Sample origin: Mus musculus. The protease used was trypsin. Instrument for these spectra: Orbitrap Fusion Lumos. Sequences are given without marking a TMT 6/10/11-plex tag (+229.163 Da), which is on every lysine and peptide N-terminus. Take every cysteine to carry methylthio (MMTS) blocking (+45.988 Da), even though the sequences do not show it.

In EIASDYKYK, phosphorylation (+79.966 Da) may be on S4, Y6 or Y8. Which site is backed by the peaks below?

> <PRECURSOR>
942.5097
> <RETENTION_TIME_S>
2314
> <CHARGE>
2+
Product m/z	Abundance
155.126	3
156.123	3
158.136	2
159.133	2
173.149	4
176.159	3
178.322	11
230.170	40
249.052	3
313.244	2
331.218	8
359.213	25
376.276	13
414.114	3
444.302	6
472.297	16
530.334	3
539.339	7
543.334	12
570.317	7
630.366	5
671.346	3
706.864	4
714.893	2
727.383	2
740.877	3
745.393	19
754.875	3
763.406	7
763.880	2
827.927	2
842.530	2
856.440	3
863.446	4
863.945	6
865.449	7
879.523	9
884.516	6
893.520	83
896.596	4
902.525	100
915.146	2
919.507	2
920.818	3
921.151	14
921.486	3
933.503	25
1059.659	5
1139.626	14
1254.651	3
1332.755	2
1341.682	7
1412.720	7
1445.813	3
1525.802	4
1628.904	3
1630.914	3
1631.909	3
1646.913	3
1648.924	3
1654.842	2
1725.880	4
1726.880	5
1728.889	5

The modification must be on Y6, not on S4, to fit y4(2+) at 570.317, b5 at 745.393 and y4 at 1139.626. A modification at Y6 accounts for y2 at 539.339 and y3 at 896.596, whereas one at Y8 does not. The modification is located at Y6, i.e. EIASDY[Phospho]KYK.

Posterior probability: 99%
Annotated peaks: 893.520 precursor-98(2+) | 230.170 cleaved tag | 933.503 precursor-18(2+) | 359.213 b1 | 745.393 b5 | 472.297 b2 | 1139.626 y4 | 376.276 y1 | 543.334 b3 | 331.218 a1 | 763.406 y8(2+) | 1341.682 y6 | 1412.720 y7 | 539.339 y2 | 570.317 y4(2+) | 444.302 a2 | 630.366 b4 | 1525.802 y8 | 706.864 y7(2+) | 896.596 y3 | 754.875 b8(2+) | 671.346 y6(2+) | 1254.651 y5 | 727.383 b5-18